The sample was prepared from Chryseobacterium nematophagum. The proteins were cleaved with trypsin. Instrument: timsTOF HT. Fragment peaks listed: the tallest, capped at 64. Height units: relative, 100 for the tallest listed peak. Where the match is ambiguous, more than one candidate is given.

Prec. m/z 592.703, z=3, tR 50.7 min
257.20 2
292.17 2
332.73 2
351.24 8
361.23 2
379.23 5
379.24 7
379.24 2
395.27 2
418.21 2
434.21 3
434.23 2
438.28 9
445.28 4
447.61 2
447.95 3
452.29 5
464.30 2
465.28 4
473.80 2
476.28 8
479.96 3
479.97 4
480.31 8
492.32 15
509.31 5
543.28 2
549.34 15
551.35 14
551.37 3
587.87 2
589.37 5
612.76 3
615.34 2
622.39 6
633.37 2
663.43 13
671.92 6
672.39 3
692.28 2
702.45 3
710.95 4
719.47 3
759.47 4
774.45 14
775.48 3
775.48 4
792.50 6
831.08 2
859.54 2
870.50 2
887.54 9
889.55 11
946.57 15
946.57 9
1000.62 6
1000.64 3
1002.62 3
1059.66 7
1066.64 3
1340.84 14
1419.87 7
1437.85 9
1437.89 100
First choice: GAPIPPAILGPQLLYKK
ID confidence: secure, 99%
Could also be: none found
PTMs: none; Formula: C86H142N20O20; Backbone bonds with an ion: 10 of 16; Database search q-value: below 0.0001
Ions assigned:
  332.73 y_5++
  379.24 int(APIP)
  438.28 y_3+
  445.28 y_7++
  452.29 int(PQLL)
  465.28 y_8-NH3++
  476.28 int(PIPPA)
  492.32 int(PPAIL)
  549.34 int(PPAILG)
  551.35 y_4+
  589.37 int(PIPPAI)
  622.39 y_11++
  775.48 y_6-NH3+
  792.50 y_6+
  859.54 a_10+
  887.54 b_10+
  889.55 y_7+
  946.57 y_8+
  1059.66 y_9+
  1340.84 y_12+
  1437.89 y_13+